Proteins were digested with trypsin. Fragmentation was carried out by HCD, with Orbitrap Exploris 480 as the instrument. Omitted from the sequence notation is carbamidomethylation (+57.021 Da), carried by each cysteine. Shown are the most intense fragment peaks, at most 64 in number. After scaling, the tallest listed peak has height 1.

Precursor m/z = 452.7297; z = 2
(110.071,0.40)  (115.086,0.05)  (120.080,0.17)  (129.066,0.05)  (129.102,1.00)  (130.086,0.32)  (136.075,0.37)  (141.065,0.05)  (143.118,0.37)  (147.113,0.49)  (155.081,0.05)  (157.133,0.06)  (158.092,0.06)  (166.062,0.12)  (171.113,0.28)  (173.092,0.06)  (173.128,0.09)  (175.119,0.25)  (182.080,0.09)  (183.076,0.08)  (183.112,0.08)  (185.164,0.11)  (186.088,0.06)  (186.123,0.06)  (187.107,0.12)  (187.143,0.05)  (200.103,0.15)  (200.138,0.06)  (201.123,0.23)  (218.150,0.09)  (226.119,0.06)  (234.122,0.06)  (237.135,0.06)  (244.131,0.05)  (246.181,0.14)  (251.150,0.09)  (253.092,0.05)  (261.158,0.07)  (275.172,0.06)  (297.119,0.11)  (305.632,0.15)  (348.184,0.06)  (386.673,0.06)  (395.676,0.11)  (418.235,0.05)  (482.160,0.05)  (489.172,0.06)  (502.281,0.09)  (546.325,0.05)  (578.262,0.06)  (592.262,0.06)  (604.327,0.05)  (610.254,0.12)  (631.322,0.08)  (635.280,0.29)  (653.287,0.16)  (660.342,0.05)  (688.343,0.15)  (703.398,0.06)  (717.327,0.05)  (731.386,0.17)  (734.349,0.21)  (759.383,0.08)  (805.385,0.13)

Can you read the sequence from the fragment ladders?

Precursor at m/z 452.7297 and 2+, hence neutral mass 903.445 Da.

Take water plus a proton (19.018) as the start and read the y series from the C-terminus:
y1 147.113: +128.095 = K
y2 246.181: +99.068 = V
y 578.262: +332.081 = an unresolved gap
y 635.280: +57.018 = G
y 734.349: +99.069 = V
y 805.385: +71.036 = A
Step from the final y ion to the whole peptide (MH+): 99.07 = V

So far the sequence reads VAVG[332.081 Da]VK, with masses in place of the unread parts.

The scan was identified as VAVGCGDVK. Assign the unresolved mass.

332.081 = C[+57.0215]GD (calculated 332.079)
Peptide mass: 903.448 Da (calculated).

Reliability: high
Annotated peaks: y1-H2O 129.102; y1-NH3 130.086; a2 143.118; y1 147.113; b2 171.113; y2 246.181; y5 578.262; y6 635.280; y7-NH3 717.327; y7 734.349; y8 805.385